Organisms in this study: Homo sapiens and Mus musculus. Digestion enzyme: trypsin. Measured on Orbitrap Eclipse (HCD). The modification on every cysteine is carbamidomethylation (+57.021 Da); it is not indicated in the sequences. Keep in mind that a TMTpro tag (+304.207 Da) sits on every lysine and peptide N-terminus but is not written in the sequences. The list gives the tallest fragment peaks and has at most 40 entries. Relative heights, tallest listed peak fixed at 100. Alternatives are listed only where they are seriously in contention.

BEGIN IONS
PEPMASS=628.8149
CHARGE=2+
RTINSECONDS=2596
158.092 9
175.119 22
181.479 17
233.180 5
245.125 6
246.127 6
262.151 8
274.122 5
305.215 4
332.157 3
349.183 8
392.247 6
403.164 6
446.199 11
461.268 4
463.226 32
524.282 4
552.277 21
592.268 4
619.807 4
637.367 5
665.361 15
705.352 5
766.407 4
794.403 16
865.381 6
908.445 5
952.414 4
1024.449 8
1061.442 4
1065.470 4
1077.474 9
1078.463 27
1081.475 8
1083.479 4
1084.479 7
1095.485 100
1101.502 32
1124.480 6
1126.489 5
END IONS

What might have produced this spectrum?
1. SCLENSSR (confidence 99%)

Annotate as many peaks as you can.
y1-NH3 at 158.092, y1 at 175.119, y2-NH3 at 245.125, int(CL-CO) at 246.127, y2 at 262.151, int(CL) at 274.122, cleaved tag at 305.215, y3-NH3 at 332.157, y3 at 349.183, b1 at 392.247, int(CLE) at 403.164, y4-NH3 at 446.199, y4 at 463.226, a2 at 524.282, b2 at 552.277, y5 at 592.268, parent-H2O++ at 619.807, a3 at 637.367, b3 at 665.361, y6 at 705.352, a4 at 766.407, b4 at 794.403, y7 at 865.381, b5 at 908.445

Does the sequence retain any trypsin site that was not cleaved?
Missed cleavages: none.